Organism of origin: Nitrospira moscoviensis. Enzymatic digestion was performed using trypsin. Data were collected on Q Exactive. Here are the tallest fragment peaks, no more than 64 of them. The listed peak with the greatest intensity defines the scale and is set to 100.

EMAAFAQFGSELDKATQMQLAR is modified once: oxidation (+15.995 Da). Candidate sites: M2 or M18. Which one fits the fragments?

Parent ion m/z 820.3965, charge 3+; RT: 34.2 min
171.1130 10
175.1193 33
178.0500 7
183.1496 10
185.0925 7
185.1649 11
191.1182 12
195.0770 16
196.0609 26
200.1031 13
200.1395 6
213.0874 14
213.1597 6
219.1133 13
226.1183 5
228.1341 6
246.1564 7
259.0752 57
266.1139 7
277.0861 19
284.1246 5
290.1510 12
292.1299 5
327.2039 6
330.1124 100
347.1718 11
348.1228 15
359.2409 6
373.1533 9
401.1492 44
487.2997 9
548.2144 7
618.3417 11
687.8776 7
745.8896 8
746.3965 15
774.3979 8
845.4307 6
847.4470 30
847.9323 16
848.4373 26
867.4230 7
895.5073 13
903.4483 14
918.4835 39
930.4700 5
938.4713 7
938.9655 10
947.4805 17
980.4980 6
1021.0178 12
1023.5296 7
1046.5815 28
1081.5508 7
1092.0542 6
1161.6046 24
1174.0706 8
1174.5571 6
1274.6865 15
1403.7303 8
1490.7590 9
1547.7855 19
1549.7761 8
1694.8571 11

Modification at M2 explains y_7 at 847.4470, y_8 at 918.4835 and y_9 at 1046.5815; modification at M18 does not. Result: site M2, EM(ox)AAFAQFGSELDKATQMQLAR.

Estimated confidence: firm, 99%
Explained peaks:
* 175.1193 = y_1
* 246.1564 = y_2
* 359.2409 = y_3
* 487.2997 = y_4
* 618.3417 = y_5
* 746.3965 = y_6
* 847.4470 = y_7
* 918.4835 = y_8
* 1046.5815 = y_9
* 1161.6046 = y_10
* 1274.6865 = y_11
* 1403.7303 = y_12
* 1490.7590 = y_13
* 745.8896 = y_13 2+
* 1547.7855 = y_14
* 774.3979 = y_14 2+
* 1694.8571 = y_15
* 847.9323 = y_15 2+
* 947.4805 = y_17 2+
* 1021.0178 = y_18 2+
* 1092.0542 = y_20 2+
* 277.0861 = b_2
* 348.1228 = b_3
* 903.4483 = y_16-NH3 2+
* 938.4713 = y_17-H2O 2+
* 938.9655 = y_17-NH3 2+
* 213.0874 = b_2-CH4SO
* 259.0752 = b_2-H2O
* 284.1246 = b_3-CH4SO
* 330.1124 = b_3-H2O
* 401.1492 = b_4-H2O
* 548.2144 = b_5-H2O
* 191.1182 = internal AF-CO
* 200.1031 = internal AQ
* 200.1395 = internal KA
* 219.1133 = internal AF
* 290.1510 = internal AAF
* 292.1299 = internal FGS
* 347.1718 = internal FAQ
* 848.4373 = y_15 2+ M+1